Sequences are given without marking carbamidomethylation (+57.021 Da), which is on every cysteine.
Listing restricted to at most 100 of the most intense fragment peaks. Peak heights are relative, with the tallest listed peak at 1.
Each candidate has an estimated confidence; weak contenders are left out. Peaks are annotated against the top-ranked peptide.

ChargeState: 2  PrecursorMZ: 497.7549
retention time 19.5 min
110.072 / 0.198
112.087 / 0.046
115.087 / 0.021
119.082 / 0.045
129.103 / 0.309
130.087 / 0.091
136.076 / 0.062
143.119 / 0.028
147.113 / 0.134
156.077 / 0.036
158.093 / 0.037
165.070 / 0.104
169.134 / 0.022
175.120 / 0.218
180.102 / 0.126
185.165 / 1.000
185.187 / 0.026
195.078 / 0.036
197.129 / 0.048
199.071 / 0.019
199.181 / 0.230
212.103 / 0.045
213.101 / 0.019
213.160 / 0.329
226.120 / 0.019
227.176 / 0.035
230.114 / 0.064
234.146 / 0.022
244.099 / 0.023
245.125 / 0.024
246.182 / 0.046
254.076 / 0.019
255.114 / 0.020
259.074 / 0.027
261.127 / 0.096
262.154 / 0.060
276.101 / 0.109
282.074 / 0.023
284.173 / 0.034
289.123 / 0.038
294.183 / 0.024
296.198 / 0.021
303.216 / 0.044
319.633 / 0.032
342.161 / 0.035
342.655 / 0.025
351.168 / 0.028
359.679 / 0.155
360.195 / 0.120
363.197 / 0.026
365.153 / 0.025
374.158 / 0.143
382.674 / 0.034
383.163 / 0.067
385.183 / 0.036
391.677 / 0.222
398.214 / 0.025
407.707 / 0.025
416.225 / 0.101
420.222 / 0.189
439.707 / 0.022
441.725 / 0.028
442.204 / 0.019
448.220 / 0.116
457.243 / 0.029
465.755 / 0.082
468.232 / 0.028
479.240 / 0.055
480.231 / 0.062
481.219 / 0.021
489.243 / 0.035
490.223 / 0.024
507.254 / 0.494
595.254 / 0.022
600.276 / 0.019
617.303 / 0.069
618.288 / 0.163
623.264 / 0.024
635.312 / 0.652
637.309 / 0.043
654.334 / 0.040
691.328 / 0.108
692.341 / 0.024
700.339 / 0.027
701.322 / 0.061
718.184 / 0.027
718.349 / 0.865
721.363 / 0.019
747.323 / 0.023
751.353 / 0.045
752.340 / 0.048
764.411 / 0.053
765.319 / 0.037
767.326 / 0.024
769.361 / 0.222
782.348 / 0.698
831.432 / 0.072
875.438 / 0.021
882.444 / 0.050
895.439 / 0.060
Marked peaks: 175.120 y1, 262.154 y2, 363.197 y3, 420.222 y4, 507.254 y5, 635.312 y6, 782.348 y7, 391.677 y7²⁺, 895.439 y8, 448.220 y8²⁺, 213.160 b2, 360.195 b3, 158.093 y1-NH3, 245.125 y2-NH3, 490.223 y5-NH3, 617.303 y6-H2O, 618.288 y6-NH3, 718.349 y7-CH4SO, 765.319 y7-NH3, 359.679 y7-CH4SO²⁺, 382.674 y7-H2O²⁺, 383.163 y7-NH3²⁺, 831.432 y8-CH4SO, 439.707 y8-NH3²⁺, 296.198 b3-CH4SO, 185.165 a2, 465.755 precursor-CH4SO²⁺, 489.243 precursor-NH3²⁺, 261.127 int IM[Oxidation], 276.101 int M[Oxidation]Q, 112.087 R-NH3 immonium
Sequence: VIM[Oxidation]QSGTSR
Conf.: confident, 99%
PTMs: oxidation on M3
Mass error: +3.9 ppm
Share of listed intensity explained: 63%
Cleavages seen: 8 of 8
Organism: Bombyx mori
Measured neutral mass: 993.495 Da
Residues whose order the peaks leave open: none

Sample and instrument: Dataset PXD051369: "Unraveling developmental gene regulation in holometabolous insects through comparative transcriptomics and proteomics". The analysed material came from Bombyx mori. Sample details: material: whole animal; time: pupa, day 3 post-pupation; stage: pupa. The sample was digested using trypsin. Recorded with HCD fragmentation (instrument: Orbitrap Exploris 480).